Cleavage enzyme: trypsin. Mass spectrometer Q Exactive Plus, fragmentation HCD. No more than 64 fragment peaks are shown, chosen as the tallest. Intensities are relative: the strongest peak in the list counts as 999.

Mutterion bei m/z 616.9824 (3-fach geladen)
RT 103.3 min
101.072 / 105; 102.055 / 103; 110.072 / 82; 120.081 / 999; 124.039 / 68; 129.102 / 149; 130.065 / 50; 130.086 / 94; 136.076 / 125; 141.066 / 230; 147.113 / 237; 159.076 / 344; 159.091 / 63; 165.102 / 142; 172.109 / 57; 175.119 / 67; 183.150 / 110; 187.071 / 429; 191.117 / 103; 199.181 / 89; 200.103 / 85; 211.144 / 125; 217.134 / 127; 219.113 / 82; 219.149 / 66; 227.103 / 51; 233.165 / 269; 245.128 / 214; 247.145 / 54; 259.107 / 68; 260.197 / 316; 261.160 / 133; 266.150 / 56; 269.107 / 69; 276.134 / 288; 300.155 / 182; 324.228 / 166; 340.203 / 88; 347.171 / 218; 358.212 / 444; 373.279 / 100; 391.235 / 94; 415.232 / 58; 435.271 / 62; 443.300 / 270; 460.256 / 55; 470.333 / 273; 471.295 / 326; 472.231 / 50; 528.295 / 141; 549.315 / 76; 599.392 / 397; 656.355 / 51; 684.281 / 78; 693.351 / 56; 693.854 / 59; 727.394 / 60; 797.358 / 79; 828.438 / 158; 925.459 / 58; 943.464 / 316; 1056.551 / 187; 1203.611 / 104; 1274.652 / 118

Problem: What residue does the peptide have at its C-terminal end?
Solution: Lysine (K)

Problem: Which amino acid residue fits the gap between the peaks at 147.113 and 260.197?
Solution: Delta = 113.084; match: leucine or isoleucine (L/I) (residue mass 113.084).

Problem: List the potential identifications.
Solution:
  GELFQAFIDTAQHMLK [0.99]

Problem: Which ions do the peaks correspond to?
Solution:
120.081,Imm-F
187.071,b2
159.076,a2
260.197,y2
943.464,y8
276.134,FQ internal
233.165,LF-CO internal
147.113,y1
347.171,FQA internal
1056.551,y9
300.155,b3
828.438,y7
129.102,y1-H2O
528.295,y4
261.160,LF internal
1274.652,y11
101.072,Imm-Q
1203.611,y10
191.117,AF-CO internal
102.055,Imm-E
130.086,y1-NH3
391.235,y3
200.103,QA internal
110.072,Imm-H
219.113,AF internal
269.107,HM internal
727.394,y6
693.854,y12-NH3^2 M+1
925.459,y8-H2O
172.109,QA-CO internal
693.351,y12-NH3^2
460.256,LFQA internal
656.355,y5
472.231,y8^2